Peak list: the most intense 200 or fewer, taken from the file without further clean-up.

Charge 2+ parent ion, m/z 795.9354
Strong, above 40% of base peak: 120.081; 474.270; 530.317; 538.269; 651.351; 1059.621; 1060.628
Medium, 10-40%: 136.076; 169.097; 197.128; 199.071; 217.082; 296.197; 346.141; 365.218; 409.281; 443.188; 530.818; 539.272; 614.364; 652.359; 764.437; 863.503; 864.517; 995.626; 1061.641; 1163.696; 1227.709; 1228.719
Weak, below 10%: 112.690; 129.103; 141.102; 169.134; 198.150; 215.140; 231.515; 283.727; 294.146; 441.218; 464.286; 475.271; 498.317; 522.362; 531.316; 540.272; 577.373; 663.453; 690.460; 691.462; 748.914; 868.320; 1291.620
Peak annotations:
* 294.146 = y2 +M(ox)K
* 441.218 = y3 +F
* 538.269 = y4 +P
* 651.351 = y5 +L
* 764.437 = y6 +I
* 863.503 = y7 +V
* 1059.621 = y9 +PV
* 530.317 = y9++
* 1227.709 = y11 +PA
* 614.364 = y11++
* 217.082 = b2 +ES
* 129.103 = y1-H2O
* 474.270 = y4-CH4SO
* 995.626 = y9-CH4SO
* 498.317 = y9-CH4SO++
* 199.071 = b2-H2O
* 346.141 = b3-H2O
* 443.188 = b4-H2O
* 141.102 = internal-PA-CO
* 169.097 = internal-PA
* 169.134 = internal-PV-CO
* 197.128 = internal-PV
* 296.197 = internal-PVV
* 365.218 = internal-PAPV
* 409.281 = internal-PVVI
* 464.286 = internal-PAPVV
* 522.362 = internal-PVVIL
* 577.373 = internal-PAPVVI
* 120.081 = F immonium
* 475.271 = y4-CH4SO iso1
* 530.818 = y9++ iso1
* 531.316 = y9++ iso2
* 539.272 = y4 iso1
* 540.272 = y4 iso2
* 652.359 = y5 iso1
* 1060.628 = y9 iso1
* 1061.641 = y9 iso2
* 1228.719 = y11 iso1
Matches:
1. ESFPAPVVILPFM(ox)K (99%)
Modified residues: oxidation on M13
Mass error: +2.2 ppm
Organism: Homo sapiens

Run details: organism=Homo sapiens. Experimental condition: strain: OVCAR5; material: exosomes from cell culture; health: epithelial ovarian cancer; method: Q Exactive LC-MS/MS. Protease: trypsin. Ions fragmented via HCD.